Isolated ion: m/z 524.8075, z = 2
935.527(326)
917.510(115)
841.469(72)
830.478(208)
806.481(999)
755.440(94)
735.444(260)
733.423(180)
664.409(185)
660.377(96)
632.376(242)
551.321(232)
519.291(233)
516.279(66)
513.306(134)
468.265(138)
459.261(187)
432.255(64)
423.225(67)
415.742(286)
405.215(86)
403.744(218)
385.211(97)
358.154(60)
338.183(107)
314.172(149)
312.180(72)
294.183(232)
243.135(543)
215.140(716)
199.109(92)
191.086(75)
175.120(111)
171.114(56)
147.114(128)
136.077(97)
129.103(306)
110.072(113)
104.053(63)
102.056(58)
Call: LEAAIKEFK
Estimated confidence: 0.99
Mods: none
Chemical formula: C49H81N11O14
Error: +3.8 ppm
Matched intensity: 68%
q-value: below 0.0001
Protein match: ATP synthase subunit alpha (atpA, A0A8S0W1Q7)
Position in protein: 494-502
Measured neutral mass: 1047.600 Da
Residues the ladder does not order: none
Peak identities: 102.056 -> imm E | 129.103 -> y1-H2O | 147.114 -> y1 | 215.140 -> a2 | 243.135 -> b2 | 294.183 -> y2 | 314.172 -> b3 | 385.211 -> b4 | 403.744 -> y7(2+) | 405.215 -> y3-H2O | 423.225 -> y3 | 459.261 -> y8-H2O(2+) | 468.265 -> y8(2+) | 551.321 -> y4 | 664.409 -> y5 | 735.444 -> y6 | 755.440 -> b7 | 806.481 -> y7 | 917.510 -> y8-H2O | 935.527 -> y8

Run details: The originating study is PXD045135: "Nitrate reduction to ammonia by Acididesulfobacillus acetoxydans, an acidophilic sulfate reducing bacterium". Derived from Acididesulfobacillus acetoxydans. Recorded for this sample: strain: DSM 29876; material: cells; medium: anoxic basal medium with glycerol and yeast extract; time: mid-exponential phase; treatment: nitrate as electron acceptor (20 mM nitrate). The proteins were cleaved with trypsin. Recorded with HCD fragmentation (instrument: Orbitrap Exploris 480).